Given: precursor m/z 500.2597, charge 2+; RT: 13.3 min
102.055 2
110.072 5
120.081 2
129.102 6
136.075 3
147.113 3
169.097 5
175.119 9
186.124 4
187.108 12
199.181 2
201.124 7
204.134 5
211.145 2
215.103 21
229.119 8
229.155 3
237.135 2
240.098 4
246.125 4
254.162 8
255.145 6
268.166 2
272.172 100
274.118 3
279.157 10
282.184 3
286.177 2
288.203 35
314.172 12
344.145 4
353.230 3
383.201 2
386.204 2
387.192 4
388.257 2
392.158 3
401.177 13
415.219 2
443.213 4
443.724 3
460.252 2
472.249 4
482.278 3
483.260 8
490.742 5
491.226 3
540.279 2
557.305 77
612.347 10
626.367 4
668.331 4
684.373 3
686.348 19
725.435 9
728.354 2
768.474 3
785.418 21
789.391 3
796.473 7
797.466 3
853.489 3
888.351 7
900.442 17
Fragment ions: 102.055 Imm-E | 175.119 y1 | 187.108 a2 | 201.124 internal VE-CO | 215.103 b2 | 229.119 internal VE | 279.157 y5++ | 286.177 a3 | 288.203 y2 | 314.172 b3 | 344.145 internal DVE | 386.204 y3-NH3 | 415.219 a4 | 443.213 b4 | 460.252 y4 | 540.279 y5-NH3 | 557.305 y5 | 668.331 y6-H2O | 686.348 y6 | 785.418 y7 | 900.442 y8
Ranking:
1. VDVEPGDIR | high
Calculated monoisotopic mass: 998.5033 Da
Share of listed intensity explained: 50%
Bonds covered: 7 of 8

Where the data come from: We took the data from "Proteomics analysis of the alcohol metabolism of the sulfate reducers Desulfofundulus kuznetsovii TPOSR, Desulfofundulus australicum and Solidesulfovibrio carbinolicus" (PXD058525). Experimental condition: organism: Desulfofundulus kuznetsovii; strain: TPOSR; material: cells; genotype: wild type; treatment: electron donor: butanol; dose: 5 mM; medium: sulfate basal medium with cobalt and vitamin B12; time: mid-exponential phase; setting: 55 °C. Protein digestion was performed with trypsin. MS instrument: Orbitrap Exploris 480 | fragmentation: HCD.